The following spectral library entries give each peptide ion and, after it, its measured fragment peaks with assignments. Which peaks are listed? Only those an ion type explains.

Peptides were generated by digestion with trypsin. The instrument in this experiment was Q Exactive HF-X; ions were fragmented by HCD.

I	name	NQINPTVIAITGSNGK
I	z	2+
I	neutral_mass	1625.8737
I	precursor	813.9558
n|m/z (Th)|RelativeIntensity|Ion
1|101.073|4|imm(Q)
2|129.104|54|y1-H2O
3|147.115|3|y1
4|215.142|4|internal IT
5|226.085|20|b2-NH3
6|228.138|3|internal IN
7|243.112|100|b2
8|338.187|3|b3-H2O
9|339.171|7|b3-NH3
10|356.197|38|b3
11|453.214|6|b4-NH3
12|462.237|7|y5
13|470.242|12|b4
14|563.286|19|y6
15|579.336|5|y12^2
16|676.374|9|y7
17|747.409|18|y8
18|805.437|4|p-NH3^2
19|860.495|20|y9
20|959.570|5|y10
21|1060.606|4|y11
22|1140.633|4|y12-NH3
23|1157.667|54|y12
24|1271.712|32|y13
25|1384.798|13|y14
$$$$
How sure: 0.99

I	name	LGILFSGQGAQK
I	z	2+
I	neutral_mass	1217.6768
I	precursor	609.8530
n|m/z (Th)|RelativeIntensity|Ion
1|120.082|60|imm(F)
2|129.104|26|y1-H2O
3|143.120|16|a2
4|147.115|20|y1
5|171.115|26|b2
6|284.200|76|b3
7|403.230|15|y4
8|571.291|9|y6-NH3
9|588.312|25|y6
10|675.350|70|y7
11|822.421|100|y8
12|935.508|52|y9
$$$$
How sure: 0.99

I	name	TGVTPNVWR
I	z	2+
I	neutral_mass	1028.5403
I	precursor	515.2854
n|m/z (Th)|RelativeIntensity|Ion
1|131.083|10|a2
2|159.079|35|b2
3|175.121|22|y1
4|240.137|10|b3-H2O
5|258.148|34|b3
6|311.176|9|internal PNV
7|336.189|24|y5^2
8|341.186|9|b4-H2O
9|359.197|13|b4
10|361.201|8|y2
11|386.713|9|y6^2
12|671.371|100|y5
13|772.420|47|y6
14|871.490|8|y7
15|928.513|7|y8
$$$$
How sure: 0.99

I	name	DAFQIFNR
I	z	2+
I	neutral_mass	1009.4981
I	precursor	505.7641
n|m/z (Th)|RelativeIntensity|Ion
1|101.072|6|imm(Q)
2|120.083|100|imm(F)
3|159.079|22|a2
4|175.121|13|y1
5|187.074|16|b2
6|272.139|4|y2-NH3
7|289.166|8|y2
8|334.143|9|b3
9|404.219|3|y6-NH3^2
10|419.207|4|y3-NH3
11|436.236|38|y3
12|462.201|4|b4
13|549.321|61|y4
14|677.382|40|y5
15|824.452|17|y6
$$$$
How sure: 0.99